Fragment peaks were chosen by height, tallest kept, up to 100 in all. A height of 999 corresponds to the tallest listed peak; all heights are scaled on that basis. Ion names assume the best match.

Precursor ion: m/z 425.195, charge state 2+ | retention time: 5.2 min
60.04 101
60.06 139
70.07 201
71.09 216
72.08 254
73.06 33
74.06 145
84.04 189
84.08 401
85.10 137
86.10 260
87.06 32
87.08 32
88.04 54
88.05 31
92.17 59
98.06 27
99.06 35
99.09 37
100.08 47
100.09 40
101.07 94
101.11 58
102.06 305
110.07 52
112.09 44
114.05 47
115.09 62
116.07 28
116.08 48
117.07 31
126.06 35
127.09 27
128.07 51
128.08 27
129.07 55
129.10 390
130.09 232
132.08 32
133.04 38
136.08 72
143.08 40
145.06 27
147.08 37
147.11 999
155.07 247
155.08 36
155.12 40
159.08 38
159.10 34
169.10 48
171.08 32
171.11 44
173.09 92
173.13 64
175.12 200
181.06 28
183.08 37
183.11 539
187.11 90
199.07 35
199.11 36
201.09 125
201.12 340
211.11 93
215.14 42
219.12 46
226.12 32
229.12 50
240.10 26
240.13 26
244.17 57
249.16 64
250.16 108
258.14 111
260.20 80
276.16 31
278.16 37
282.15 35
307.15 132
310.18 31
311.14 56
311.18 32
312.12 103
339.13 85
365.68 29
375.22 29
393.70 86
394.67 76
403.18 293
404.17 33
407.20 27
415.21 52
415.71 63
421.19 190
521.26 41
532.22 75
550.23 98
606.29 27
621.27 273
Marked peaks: y1+ (147.11); y2+ (307.15); y3+ (421.19); y4+ (550.23); y5+ (621.27); y5++ (311.14); b2+ (229.12); y1-H2O+ (129.10); y1-NH3+ (130.09); y3-H2O+ (403.18); y3-NH3+ (404.17); y4-H2O+ (532.22); b2-H2O+ (211.11); b3-H2O+ (282.15); a1+ (102.06); a2+ (201.12); imm. V (72.08); imm. E-H2O (84.04); imm. K-NH3 (84.08); imm. N (87.06); imm. K (101.11); imm. C(cam) (133.04)
Peptide: EVAENC[Carbamidomethyl]K (confidence 95%)
Elemental formula: C33H56N10O14S; Calculated monoisotopic mass: 848.3698 Da; Share of listed intensity explained: 45%; Backbone bonds with an ion: 5 of 6; Protein: Isocitrate dehydrogenase [NAD] subunit alpha, mitochondrial (Idh3a, Q9D6R2); Taxon: Mus musculus; Order taken from the database: E1-V2

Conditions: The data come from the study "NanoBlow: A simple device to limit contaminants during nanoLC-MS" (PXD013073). This one is from Mus musculus. The sample: material: brain tryptic digest; dose: 100 ng peptide injected. The protein sample was treated with trypsin for digestion. Instrument: Q Exactive, HCD.